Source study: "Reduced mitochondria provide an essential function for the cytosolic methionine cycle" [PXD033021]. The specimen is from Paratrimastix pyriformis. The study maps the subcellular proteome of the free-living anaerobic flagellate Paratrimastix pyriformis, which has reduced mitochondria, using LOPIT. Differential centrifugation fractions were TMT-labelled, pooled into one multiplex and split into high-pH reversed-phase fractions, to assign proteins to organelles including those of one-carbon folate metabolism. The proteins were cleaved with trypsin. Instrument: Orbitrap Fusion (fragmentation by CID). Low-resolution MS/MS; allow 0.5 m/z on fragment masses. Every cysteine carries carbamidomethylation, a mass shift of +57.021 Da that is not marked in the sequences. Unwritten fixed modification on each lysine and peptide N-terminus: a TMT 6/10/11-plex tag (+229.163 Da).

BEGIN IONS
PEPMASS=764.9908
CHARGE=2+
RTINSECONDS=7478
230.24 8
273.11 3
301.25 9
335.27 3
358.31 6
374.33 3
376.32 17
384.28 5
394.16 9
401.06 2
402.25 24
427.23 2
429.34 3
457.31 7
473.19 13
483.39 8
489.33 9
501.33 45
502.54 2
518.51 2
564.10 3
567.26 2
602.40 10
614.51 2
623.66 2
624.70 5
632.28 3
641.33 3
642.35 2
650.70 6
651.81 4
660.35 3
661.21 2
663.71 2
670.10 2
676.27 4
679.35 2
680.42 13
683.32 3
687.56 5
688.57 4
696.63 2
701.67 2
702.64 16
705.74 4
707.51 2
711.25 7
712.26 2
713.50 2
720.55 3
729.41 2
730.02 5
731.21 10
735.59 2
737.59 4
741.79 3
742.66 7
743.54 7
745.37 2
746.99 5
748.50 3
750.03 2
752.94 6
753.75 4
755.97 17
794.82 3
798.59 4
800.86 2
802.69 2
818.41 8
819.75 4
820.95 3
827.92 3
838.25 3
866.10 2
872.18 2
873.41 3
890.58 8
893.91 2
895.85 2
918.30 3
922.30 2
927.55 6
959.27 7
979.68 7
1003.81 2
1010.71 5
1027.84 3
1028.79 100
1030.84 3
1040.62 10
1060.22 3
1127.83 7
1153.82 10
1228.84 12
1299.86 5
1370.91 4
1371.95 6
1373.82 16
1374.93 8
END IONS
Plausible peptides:
1. ATVPLSELLK	firm, 99%
PTMs: only the fixed ones | Monoisotopic mass: 1527.9642 Da | Intensity explained: 51% | Protein: Pyruvate:ferredoxin oxidoreductase (PAPYR_13313, A0ABQ8U3Y7) | Residues: 94-103 | Protein's organism: Paratrimastix pyriformis | Termini: one end was not made by the enzyme | Order not shown by the fragments: P4-S6
Matched peaks:
  376.32 y1
  489.33 y2
  602.40 y3
  731.21 y4
  1028.79 y7
  1127.83 y8
  1228.84 y9
  301.25 b1
  402.25 b2
  501.33 b3
  798.59 b6
  927.55 b7
  1040.62 b8
  1153.82 b9
  358.31 y1-H2O
  713.50 y4-H2O
  1010.71 y7-H2O
  384.28 b2-H2O
  483.39 b3-H2O
  374.33 a2
  473.19 a3
  755.97 precursor-H2O^2